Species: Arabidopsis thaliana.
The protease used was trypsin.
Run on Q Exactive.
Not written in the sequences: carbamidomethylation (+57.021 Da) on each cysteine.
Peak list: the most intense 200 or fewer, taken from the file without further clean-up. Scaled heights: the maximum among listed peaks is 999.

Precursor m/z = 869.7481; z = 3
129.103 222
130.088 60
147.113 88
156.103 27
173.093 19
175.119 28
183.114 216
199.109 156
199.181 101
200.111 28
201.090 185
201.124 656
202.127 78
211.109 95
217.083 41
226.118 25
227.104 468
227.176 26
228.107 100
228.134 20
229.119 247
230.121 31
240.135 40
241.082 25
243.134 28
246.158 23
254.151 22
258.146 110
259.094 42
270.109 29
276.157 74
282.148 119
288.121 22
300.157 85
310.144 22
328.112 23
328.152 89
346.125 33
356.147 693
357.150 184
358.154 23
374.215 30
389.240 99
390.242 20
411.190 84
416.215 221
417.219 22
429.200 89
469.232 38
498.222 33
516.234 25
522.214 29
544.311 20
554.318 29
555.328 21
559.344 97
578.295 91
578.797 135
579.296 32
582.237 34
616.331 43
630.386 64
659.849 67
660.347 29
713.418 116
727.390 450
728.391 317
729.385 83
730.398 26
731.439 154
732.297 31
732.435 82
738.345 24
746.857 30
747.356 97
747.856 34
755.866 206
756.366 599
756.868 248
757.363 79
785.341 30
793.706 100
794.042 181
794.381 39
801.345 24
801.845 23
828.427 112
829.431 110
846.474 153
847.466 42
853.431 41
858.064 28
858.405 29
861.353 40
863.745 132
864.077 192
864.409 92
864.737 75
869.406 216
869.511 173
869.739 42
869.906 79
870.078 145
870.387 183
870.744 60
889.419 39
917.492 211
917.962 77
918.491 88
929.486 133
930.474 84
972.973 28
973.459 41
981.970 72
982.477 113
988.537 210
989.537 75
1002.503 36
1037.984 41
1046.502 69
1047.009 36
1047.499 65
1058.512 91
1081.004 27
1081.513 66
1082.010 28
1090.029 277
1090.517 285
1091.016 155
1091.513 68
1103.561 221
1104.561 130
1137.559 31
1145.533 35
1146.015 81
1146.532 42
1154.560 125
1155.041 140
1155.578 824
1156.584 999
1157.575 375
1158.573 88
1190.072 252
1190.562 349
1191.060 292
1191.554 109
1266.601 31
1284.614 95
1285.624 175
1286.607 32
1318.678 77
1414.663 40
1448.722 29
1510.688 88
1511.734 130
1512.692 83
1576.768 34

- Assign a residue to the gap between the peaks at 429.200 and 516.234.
  Peak-to-peak difference 87.034; matches serine (S), residue mass 87.032.

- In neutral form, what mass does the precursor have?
  In daltons, 2606.222, from (m/z − 1.00728) × 3.

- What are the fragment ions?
  y1 +K 147.113
y2 +E 276.157
y3 +L 389.240
y5 +GL 559.344
y6 +A 630.386
y7 +T 731.439
y8 +D 846.474
y9 +A 917.492
y10 +A 988.537
y11 +D 1103.561
y12(2+) +K 616.331
y13 +S 1318.678
y13(2+) 659.849
y15 +EE 1576.768
y18(2+) +EEK 981.970
y19(2+) +E 1046.502
y20(2+) +S 1090.029
y21(2+) +E 1154.560
y22(2+) +A 1190.072
y22(3+) 793.706
b2 +EV 229.119
b3 +A 300.157
b4 +E 429.200
b5 +S 516.234
y1-H2O 129.103
y1-NH3 130.088
y2-H2O 258.146
y7-H2O 713.418
y18-H2O(2+) 972.973
y18-NH3(2+) 973.459
y19-NH3(2+) 1037.984
y20-H2O(2+) 1081.004
y20-NH3(2+) 1081.513
y21-H2O(2+) 1145.533
y21-NH3(2+) 1146.015
b2-H2O 211.109
b3-H2O 282.148
b4-H2O 411.190
b5-H2O 498.222
b14-H2O(2+) 801.345
a2 201.124
prec-H2O(3+) 863.745
AES-H2O internal 270.109
AES internal 288.121
ESE-H2O internal 328.112
ESE internal 346.125
a2 isotope 202.127
b2 isotope 230.121
y3 isotope 390.242
y13(2+) isotope 660.347
y22(3+) isotope 794.042
y22(3+) 2nd isotope 794.381
b14-H2O(2+) isotope 801.845
prec-H2O(3+) isotope 864.077
prec-H2O(3+) 2nd isotope 864.409
prec-H2O(3+) 3rd isotope 864.737
y9 isotope 918.491
y18(2+) isotope 982.477
y10 isotope 989.537
y19(2+) isotope 1047.009
y20-NH3(2+) isotope 1082.010
y11 isotope 1104.561

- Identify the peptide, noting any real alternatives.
  EVAESEEEKEESKDAADTAGLLEK
Match confidence: very strong
Competing matches: nothing close